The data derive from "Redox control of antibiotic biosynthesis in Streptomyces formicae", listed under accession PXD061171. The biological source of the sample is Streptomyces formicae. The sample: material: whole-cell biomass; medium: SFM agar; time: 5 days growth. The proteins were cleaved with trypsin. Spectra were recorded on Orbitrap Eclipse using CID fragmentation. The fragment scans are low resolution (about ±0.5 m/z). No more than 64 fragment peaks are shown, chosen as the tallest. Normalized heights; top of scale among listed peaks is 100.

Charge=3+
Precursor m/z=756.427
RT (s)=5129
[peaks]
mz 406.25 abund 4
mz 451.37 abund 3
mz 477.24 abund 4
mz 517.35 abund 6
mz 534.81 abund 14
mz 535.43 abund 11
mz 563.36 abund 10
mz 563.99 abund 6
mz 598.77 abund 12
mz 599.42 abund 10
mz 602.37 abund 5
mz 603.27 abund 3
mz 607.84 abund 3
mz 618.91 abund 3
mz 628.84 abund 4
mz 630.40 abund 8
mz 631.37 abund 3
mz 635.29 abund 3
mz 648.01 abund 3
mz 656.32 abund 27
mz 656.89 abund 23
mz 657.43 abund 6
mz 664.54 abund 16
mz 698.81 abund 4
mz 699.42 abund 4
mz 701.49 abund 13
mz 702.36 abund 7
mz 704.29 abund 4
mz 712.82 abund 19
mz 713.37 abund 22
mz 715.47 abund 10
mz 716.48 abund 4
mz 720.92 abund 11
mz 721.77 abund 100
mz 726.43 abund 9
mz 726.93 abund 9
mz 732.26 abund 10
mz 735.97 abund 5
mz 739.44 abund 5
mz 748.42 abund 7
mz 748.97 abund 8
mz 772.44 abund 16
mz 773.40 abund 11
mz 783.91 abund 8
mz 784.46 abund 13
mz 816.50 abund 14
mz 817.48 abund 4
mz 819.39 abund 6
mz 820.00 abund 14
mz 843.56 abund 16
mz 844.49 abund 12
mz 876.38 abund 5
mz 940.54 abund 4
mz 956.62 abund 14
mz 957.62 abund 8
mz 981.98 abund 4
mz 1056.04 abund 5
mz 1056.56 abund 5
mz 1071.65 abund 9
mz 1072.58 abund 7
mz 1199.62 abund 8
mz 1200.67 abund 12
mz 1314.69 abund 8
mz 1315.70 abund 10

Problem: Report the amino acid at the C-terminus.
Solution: R = arginine.

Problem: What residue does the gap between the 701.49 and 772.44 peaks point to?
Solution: The difference is 70.95, which corresponds to alanine (A), residue mass 71.04.

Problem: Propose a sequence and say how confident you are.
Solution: {"(tmtpro)-TPVLTHDGADLAAALQTIR": "very strong"}

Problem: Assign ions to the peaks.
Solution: 406.25: b1, 517.35: y4, 534.81: b7^2, 598.77: b9^2, 602.37: b3, 630.40: y5, 631.37: y5 13C, 656.32: b10^2, 701.49: y6, 702.36: y6 13C, 713.37: b11^2, 715.47: b4, 716.48: b4 13C, 726.43: y14^2, 739.44: b12-H2O^2, 748.42: b12^2, 772.44: y7, 783.91: b13^2, 816.50: b5, 817.48: b5 13C, 819.39: b14^2, 843.56: y8, 956.62: y9, 957.62: y9 13C, 1071.65: y10, 1072.58: y10 13C, 1199.62: y12, 1314.69: y13